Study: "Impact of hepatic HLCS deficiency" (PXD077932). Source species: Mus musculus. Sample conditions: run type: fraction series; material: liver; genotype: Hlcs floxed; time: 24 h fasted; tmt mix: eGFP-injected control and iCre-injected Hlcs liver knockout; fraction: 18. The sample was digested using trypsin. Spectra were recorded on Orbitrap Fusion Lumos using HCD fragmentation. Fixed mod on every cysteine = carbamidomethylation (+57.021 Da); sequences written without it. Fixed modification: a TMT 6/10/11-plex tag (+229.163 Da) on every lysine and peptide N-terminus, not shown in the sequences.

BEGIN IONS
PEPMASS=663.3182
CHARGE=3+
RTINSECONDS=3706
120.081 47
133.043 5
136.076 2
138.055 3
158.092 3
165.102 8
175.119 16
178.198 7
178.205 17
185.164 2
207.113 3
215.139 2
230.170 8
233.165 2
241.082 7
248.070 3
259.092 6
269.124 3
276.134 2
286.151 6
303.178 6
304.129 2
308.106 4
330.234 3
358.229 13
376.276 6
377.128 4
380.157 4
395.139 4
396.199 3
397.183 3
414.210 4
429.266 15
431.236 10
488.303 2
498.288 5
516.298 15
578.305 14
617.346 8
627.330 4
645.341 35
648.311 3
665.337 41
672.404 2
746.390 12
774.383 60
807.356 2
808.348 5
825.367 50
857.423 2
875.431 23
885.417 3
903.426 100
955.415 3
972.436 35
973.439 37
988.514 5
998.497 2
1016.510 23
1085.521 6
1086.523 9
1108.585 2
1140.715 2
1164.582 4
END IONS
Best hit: QASEEELFCSFQQR
Chance of being right: 99%
Close rivals: none
Modified residues: only the fixed ones
Explained intensity: 88%
Cleavages seen: 13 of 13
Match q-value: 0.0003
Protein match: Probable imidazolonepropionase (Amdhd1, Q9DBA8)
Taxon: Mus musculus
Residues whose order the peaks leave open: none
Identified fragments: 175.12 [y1], 303.18 [y2], 431.24 [y3], 578.31 [y4], 665.34 [y5], 825.37 [y6], 972.44 [y7], 1085.52 [y8], 358.23 [b1], 429.27 [b2], 516.30 [b3], 645.34 [b4], 774.38 [b5], 903.43 [b6], 1016.51 [b7], 158.09 [y1-17], 286.15 [y2-17], 414.21 [y3-17], 648.31 [y5-17], 807.36 [y6-18], 808.35 [y6-17], 955.42 [y7-17], 498.29 [b3-18], 627.33 [b4-18], 885.42 [b6-18], 998.50 [b7-18], 330.23 [a1], 488.30 [a3], 617.35 [a4], 746.39 [a5], 875.43 [a6], 988.51 [a7], 241.08 [internal-EE-18], 248.07 [internal-CS], 259.09 [internal-EE], 276.13 [internal-FQ], 308.11 [internal-FC], 377.13 [internal-FCS-18], 395.14 [internal-FCS], 120.08 [Imm-F], 133.04 [Imm-C(cam)], 230.17 [whole tag], 973.44 [y7 13C]